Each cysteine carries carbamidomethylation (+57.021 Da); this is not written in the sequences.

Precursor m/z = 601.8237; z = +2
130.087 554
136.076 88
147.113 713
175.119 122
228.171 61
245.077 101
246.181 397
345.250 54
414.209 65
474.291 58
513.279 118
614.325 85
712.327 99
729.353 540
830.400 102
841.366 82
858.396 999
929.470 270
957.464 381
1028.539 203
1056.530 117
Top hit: RQEVTDEVVK (confidence 0.99)
Chemical formula: C50H87N15O19 | Monoisotopic mass: 1201.6303 Da | Share of listed intensity explained: 96% | From protein: Tryptophan--tRNA ligase, cytoplasmic (WARS1, A0A9L0R368) | Residues the ladder does not order: R1-E3
Peak labels:
  147.113 y1+
  246.181 y2+
  345.250 y3+
  474.291 y4+
  414.209 b3+
  513.279 b4+
  614.325 b5+
  729.353 b6+
  858.396 b7+
  957.464 b8+
  1056.530 b9+
  130.087 y1-NH3+
  228.171 y2-H2O+
  712.327 b6-NH3+
  841.366 b7-NH3+
  830.400 a7+
  929.470 a8+
  1028.539 a9+
  245.077 int. DE

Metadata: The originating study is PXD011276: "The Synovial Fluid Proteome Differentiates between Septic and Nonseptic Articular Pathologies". Taxonomy: Equus caballus. Recorded for this sample: material: synovial fluid; health: healthy; collection: post mortem, abattoir; extract: ProteoMiner low-abundance protein enrichment, on-bead tryptic digest. The digestion used trypsin. Run on Q Exactive.